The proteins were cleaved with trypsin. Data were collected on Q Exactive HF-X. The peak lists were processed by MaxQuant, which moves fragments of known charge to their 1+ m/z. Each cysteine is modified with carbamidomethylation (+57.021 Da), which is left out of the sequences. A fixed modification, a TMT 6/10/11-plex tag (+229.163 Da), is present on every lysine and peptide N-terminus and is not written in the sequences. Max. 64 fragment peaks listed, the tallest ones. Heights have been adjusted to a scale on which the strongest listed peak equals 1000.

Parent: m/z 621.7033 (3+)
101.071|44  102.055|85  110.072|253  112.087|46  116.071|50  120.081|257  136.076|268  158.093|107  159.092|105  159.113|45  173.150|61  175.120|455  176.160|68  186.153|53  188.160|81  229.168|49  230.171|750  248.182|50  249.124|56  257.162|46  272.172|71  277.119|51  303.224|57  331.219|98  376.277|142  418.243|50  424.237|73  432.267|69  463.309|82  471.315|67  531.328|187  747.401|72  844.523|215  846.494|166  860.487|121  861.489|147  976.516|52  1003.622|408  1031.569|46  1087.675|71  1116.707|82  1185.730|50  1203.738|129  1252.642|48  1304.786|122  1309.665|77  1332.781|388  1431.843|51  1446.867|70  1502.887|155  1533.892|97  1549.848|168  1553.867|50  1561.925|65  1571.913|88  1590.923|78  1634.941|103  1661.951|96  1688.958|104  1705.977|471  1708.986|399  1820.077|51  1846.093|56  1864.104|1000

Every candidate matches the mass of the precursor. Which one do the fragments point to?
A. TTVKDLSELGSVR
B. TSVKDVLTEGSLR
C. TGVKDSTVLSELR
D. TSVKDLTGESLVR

Option A. b and y ions that find a matching peak: 12 for A, 5 for B, 4 for C and 5 for D.

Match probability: 99%
Fragment annotation:
- E immonium, 102.06
- R-NH3 immonium, 112.09
- y1-NH3, 158.09
- y1, 175.12
- whole tag, 230.17
- y2-NH3, 257.16
- a1, 303.22
- b1, 331.22
- y4, 418.24
- b2, 432.27
- y7, 747.40
- y8, 860.49
- b5, 1003.62
- b6, 1116.71
- b7-H2O, 1185.73
- b7, 1203.74
- a8, 1304.79
- b8, 1332.78
- y11, 1431.84
- b10, 1502.89
- b11-H2O, 1571.91